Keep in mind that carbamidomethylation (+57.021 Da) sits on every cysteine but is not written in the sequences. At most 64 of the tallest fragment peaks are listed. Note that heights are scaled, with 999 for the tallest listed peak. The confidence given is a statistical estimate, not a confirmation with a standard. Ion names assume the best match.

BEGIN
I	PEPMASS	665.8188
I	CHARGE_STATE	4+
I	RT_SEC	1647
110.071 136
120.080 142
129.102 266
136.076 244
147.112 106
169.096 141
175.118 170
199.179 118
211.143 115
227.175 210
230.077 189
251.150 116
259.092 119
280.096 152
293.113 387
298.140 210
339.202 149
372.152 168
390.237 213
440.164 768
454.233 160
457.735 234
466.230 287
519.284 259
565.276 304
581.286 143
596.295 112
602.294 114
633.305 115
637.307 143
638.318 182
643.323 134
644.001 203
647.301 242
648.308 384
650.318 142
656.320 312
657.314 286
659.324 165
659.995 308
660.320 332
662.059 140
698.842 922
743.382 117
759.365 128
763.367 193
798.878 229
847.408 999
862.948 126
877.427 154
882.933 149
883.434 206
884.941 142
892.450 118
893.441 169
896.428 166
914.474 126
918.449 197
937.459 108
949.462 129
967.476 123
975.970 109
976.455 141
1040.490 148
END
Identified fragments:
y1 175.118
y8 914.474
y8^2 457.735
y12^2 650.318
y13^2 698.842
y13^3 466.230
y14^2 763.367
y15^2 798.878
y16^2 847.408
y16^3 565.276
y17^2 882.933
y18^2 918.449
y19^2 975.970
y25^4 637.307
b3 230.077
b5 372.152
b10 896.428
int. PAE 298.140
int. PLQ 339.202
int. PLQD 454.233
y17^2+i 883.434
Assignment: GGDAAPLQDAAPAEPAAQDAPCPASRR 0.90
Mass error: +2.0 ppm
Bonds covered: 13 of 26
Stretches of unproven order: P6-Q8, A16-D19, A20-R26

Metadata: Sample details: run type: standard. Fragmentation was done with HCD. The peptides are synthetic standards.